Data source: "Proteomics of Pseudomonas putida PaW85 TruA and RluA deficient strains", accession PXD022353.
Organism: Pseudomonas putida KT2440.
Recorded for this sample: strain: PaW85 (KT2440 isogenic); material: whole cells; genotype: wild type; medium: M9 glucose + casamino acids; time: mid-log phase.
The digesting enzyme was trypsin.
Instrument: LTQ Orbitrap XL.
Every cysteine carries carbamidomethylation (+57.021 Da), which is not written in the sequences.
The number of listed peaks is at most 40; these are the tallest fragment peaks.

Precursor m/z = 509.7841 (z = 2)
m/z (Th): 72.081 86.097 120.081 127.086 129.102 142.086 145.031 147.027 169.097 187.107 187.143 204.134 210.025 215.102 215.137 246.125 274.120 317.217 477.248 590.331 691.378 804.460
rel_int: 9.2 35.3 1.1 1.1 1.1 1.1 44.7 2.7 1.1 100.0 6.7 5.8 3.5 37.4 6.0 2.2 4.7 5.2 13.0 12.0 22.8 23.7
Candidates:
- DVLTICLGK	99%
Modified residues: only the fixed ones; Chemical formula: C44H79N11O14S; Matched intensity: 84%; From protein: dCTP deaminase (dcd, Q88NV4); Residues the ladder does not order: D1-V2, G8-K9
What each peak is:
* 72.081 = imm(V)
* 86.097 = imm(L/I)
* 129.102 = y1-H2O
* 187.107 = a2
* 187.143 = int. LT-CO
* 204.134 = y2
* 215.102 = b2
* 215.137 = int. LT
* 246.125 = int. IC-CO
* 274.120 = int. IC
* 317.217 = y3
* 477.248 = y4
* 590.331 = y5
* 691.378 = y6
* 804.460 = y7